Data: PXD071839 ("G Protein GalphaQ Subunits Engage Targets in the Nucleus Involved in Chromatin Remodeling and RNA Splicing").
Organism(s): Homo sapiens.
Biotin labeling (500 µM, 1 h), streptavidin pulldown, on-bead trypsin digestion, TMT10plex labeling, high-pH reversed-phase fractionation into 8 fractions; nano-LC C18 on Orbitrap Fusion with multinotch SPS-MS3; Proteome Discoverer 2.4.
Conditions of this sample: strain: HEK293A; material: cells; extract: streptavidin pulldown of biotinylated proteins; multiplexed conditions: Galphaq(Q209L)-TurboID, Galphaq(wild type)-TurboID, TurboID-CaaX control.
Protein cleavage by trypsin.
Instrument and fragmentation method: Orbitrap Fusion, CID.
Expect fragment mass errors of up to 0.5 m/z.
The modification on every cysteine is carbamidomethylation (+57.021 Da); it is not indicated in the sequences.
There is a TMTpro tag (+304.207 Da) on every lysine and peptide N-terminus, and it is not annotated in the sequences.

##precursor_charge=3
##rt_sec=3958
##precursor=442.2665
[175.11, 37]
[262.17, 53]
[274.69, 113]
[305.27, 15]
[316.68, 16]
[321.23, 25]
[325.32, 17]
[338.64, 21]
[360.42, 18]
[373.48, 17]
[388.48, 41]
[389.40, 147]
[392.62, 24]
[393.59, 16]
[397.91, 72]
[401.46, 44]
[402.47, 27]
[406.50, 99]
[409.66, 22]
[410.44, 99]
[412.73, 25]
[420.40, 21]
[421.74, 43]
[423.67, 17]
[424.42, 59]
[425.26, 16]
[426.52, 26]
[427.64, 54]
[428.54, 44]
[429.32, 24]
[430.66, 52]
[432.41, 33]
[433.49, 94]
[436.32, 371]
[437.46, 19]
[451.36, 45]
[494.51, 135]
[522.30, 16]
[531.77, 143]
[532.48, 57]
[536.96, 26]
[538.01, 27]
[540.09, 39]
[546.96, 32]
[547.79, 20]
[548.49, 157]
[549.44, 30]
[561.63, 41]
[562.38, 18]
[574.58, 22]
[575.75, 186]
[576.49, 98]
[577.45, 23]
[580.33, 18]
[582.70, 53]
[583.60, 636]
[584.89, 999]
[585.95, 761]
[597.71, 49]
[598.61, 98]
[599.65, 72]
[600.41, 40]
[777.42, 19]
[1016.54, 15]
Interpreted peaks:
y1: 451.36
b1: 433.49
y2++ or b2++: 274.69
y5++ or b5++: 389.40
y2 or b2: 548.49
prec-H2O+++: 436.32
Call: QDAGTPK (confidence 65%)
Precursor neutral mass: 1323.778 Da